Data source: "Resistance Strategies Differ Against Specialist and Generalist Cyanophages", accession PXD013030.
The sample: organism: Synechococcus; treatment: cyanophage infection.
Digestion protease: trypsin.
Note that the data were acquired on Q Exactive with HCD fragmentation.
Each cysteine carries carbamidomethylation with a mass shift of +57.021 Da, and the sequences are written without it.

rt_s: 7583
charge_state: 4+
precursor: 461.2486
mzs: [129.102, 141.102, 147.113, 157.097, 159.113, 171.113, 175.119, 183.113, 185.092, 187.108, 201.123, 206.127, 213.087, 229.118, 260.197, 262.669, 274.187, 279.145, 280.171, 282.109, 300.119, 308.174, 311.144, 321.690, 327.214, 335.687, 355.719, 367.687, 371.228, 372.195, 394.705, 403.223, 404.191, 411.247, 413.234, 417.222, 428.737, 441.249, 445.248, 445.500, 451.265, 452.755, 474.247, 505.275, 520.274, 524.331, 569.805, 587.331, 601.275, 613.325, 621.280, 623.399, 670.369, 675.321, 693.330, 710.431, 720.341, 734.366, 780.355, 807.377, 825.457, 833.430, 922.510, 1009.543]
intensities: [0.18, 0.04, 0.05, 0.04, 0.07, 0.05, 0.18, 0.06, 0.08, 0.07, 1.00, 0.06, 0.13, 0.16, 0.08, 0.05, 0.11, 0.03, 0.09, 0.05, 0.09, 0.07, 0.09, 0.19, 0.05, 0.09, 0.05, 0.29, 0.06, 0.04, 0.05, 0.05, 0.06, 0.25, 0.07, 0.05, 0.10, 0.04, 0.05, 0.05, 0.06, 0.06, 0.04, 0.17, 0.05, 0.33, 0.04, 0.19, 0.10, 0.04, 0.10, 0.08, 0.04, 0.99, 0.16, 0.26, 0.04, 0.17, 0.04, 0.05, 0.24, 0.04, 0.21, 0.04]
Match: LGRPYM(+15.99)VSPDSVLHVR
Assignment confidence: high, 99%
Elemental formula: C81H132N24O23S; Monoisotopic mass: 1840.9618 Da; Precursor error: +1.9 ppm; Matched intensity: 43%; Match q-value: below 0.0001; Measured neutral mass: 1840.965 Da; Stretches of unproven order: L1-G2, P4-Y5
Assigned peaks: 171.113 (b2); 175.119 (y1); 206.127 (y3^2+); 262.669 (y4^2+); 274.187 (y2); 282.109 (int. SPD-18); 300.119 (int. SPD); 308.174 (y8^3+); 327.214 (b3); 355.719 (y6^2+); 367.687 (b6^2+); 411.247 (y3); 413.234 (y7^2+); 417.222 (b7^2+); 445.248 (parent-64^4+); 445.500 (parent-64^4+ M+1); 452.755 (y8-18^2+); 474.247 (int. GRPY); 505.275 (y9^2+); 524.331 (y4); 587.331 (b5); 623.399 (y5); 670.369 (b6-64); 710.431 (y6); 734.366 (b6); 825.457 (y7); 833.430 (b7); 922.510 (y8); 1009.543 (y9)